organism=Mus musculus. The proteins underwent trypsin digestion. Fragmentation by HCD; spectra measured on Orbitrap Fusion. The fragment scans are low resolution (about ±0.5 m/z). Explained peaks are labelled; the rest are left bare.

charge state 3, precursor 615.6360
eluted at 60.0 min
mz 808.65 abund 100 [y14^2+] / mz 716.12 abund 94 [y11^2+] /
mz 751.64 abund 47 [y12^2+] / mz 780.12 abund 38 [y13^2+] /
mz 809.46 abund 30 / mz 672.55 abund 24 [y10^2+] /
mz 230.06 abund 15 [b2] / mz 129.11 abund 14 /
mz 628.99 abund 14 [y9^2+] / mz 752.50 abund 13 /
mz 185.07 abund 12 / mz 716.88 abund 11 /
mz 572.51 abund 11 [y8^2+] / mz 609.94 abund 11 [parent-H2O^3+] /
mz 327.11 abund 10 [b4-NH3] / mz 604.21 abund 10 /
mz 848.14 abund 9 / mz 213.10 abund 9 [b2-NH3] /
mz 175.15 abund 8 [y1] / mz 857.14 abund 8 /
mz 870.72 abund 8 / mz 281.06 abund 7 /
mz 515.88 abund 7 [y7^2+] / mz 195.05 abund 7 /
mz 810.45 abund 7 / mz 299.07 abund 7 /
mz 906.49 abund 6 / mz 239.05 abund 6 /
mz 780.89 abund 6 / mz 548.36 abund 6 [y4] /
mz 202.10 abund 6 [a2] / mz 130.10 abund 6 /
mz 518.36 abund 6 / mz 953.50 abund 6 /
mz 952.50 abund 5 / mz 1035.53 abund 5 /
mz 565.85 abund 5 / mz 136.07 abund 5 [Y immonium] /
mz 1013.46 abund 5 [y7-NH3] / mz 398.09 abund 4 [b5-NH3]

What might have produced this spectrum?
- DNGGASSILYRYPFER, 0.99

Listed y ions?
y1, y4, y7, y8, y9, y10, y11, y12, y13 and y14.

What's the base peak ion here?
m/z 808.65 = y14^2+; the last 14 residues (GGASSILYRYPFER), charge 2+.

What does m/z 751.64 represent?
That's y12^2+ at m/z 751.64, in other words the last 12 residues (ASSILYRYPFER), charge 2+.

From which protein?
Beta-2-syntrophin (Sntb2, Q61235), residues 452 to 467.